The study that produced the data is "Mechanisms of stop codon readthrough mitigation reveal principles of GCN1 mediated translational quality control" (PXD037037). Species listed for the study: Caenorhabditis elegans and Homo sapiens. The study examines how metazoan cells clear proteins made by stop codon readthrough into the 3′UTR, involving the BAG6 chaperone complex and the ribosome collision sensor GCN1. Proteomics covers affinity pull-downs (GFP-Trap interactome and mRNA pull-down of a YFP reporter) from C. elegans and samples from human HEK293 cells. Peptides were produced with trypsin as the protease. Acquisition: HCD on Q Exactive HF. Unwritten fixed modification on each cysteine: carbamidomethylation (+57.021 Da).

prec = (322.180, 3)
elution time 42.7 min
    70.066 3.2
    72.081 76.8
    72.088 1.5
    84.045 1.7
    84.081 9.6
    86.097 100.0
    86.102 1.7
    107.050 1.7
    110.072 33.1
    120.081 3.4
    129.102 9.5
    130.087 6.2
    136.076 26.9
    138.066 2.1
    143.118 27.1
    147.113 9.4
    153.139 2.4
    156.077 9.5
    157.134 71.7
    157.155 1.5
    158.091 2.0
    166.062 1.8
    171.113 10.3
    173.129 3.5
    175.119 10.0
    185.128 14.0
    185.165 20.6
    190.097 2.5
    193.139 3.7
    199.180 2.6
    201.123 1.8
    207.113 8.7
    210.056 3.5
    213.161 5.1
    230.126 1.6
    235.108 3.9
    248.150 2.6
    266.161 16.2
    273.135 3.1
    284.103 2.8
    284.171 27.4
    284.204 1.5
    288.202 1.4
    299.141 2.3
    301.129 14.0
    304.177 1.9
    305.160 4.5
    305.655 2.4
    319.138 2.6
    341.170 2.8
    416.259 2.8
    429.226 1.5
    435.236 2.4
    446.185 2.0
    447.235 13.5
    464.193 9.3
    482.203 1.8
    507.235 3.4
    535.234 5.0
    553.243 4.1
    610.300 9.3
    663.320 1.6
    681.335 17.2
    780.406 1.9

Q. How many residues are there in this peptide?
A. It contains 8 residues.

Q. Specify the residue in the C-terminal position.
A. It is lysine (K).

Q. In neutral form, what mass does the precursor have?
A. 963.518 Da = 3 × (m/z − 1.00728).

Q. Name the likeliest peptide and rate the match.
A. ALVAYYHK
Conf.: 0.99
Not ruled out: none

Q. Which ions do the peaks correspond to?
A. {"72.081": "imm(V)", "84.081": "imm(K-NH3)", "86.097": "imm(L/I)", "110.072": "imm(H)", "129.102": "y1-H2O", "130.087": "y1-NH3", "136.076": "imm(Y)", "143.118": "internal VA-CO", "147.113": "y1", "157.134": "a2", "171.113": "internal VA", "185.128": "b2", "185.165": "internal LV-CO", "207.113": "internal AY-CO", "213.161": "internal LV", "235.108": "internal AY", "266.161": "y2-H2O", "273.135": "internal YH-CO", "284.171": "y2", "301.129": "internal YH", "305.655": "y4++", "341.170": "y5++", "429.226": "y3-H2O", "447.235": "y3", "464.193": "internal YYH", "610.300": "y4", "681.335": "y5", "780.406": "y6"}

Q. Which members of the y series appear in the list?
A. y1, y2, y3, y4, y5 and y6.

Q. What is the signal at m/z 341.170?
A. The signal at m/z 341.170 corresponds to y5++, namely the last 5 residues (AYYHK), charge 2+.